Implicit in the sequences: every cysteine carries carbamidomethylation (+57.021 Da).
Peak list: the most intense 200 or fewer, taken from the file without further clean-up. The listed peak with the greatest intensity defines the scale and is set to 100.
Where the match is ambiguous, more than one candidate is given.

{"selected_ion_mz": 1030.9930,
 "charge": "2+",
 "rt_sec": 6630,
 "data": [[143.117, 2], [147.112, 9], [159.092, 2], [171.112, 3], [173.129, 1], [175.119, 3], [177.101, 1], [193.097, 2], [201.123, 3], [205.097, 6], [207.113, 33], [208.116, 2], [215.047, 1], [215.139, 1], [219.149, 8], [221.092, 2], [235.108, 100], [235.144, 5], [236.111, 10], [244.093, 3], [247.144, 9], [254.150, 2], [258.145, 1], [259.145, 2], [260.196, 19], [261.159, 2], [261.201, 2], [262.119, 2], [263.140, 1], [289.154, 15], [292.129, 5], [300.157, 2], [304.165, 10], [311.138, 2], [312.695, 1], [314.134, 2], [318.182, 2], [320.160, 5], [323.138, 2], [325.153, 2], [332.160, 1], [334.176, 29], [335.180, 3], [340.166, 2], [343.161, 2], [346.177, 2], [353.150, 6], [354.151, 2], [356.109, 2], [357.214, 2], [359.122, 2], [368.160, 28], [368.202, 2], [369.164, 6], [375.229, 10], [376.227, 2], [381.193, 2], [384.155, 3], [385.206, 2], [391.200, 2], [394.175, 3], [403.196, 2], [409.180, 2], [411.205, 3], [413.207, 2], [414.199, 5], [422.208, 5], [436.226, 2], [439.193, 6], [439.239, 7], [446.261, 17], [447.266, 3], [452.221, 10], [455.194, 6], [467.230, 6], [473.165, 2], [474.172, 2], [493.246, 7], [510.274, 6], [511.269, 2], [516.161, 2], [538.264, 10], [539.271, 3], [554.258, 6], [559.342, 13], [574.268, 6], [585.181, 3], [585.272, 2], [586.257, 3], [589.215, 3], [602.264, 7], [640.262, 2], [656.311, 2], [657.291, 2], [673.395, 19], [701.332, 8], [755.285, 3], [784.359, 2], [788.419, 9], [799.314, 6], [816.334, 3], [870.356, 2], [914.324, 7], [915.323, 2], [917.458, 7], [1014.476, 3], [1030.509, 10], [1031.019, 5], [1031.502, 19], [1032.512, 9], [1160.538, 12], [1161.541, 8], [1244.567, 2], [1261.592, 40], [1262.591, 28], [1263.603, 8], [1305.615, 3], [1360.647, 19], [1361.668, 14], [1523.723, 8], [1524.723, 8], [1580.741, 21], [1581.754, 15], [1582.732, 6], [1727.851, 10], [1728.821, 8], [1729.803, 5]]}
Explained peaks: 147.112 -> y1 | 260.196 -> y2 | 375.229 -> y3 | 446.261 -> y4 | 559.342 -> y5 | 673.395 -> y6 | 788.419 -> y7 | 917.458 -> y8 | 1160.538 -> y10 | 1261.592 -> y11 | 1360.647 -> y12 | 1523.723 -> y13 | 1580.741 -> y14 | 235.108 -> b2 | 334.176 -> b3 | 538.264 -> b5 | 701.332 -> b6 | 357.214 -> y3-H2O | 1014.476 -> y9-NH3 | 1244.567 -> y11-NH3 | 207.113 -> a2 | 510.274 -> a5 | 143.117 -> internal-AV-CO | 171.112 -> internal-AV | 173.129 -> internal-VT-CO | 177.101 -> internal-FG-CO | 193.097 -> internal-GY-CO | 201.123 -> internal-VT | 205.097 -> internal-FG | 219.149 -> internal-VF-CO | 221.092 -> internal-GY | 235.144 -> internal-YV-CO | 244.093 -> internal-EN | 247.144 -> internal-VF | 263.140 -> internal-YV | 300.157 -> internal-LAD | 304.165 -> internal-VFG | 318.182 -> internal-AVF | 320.160 -> internal-GYV | 343.161 -> internal-DNL | 359.122 -> internal-NED | 368.160 -> internal-FGY | 414.199 -> internal-DNLA | 467.230 -> internal-VFGY | 473.165 -> internal-NEDN | 208.116 -> a2 13C | 236.111 -> b2 13C | 261.201 -> y2 13C | 335.180 -> b3 13C | 369.164 -> internal-FGY 13C | 447.266 -> y4 13C | 539.271 -> b5 13C | 1161.541 -> y10 13C | 1262.591 -> y11 13C | 1263.603 -> y11 13C2 | 1524.723 -> y13 13C | 1581.754 -> y14 13C
Call: YAVFGYVTENEDNLADLK
Chance of being right: 0.99
PTMs: none
Monoisotopic mass: 2059.9739 Da
Error: -1.2 ppm
Matched intensity: 68%
Cleavages seen: 15 of 17
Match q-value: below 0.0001
Species: Glycine max
Measured neutral mass: 2059.971 Da
Residues the ladder does not order: Y1-A2, E9-N10

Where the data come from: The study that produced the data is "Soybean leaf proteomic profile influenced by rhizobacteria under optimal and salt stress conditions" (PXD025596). The origin of the sample is Glycine max. The digesting enzyme was trypsin. The instrument in this experiment was Q Exactive HF.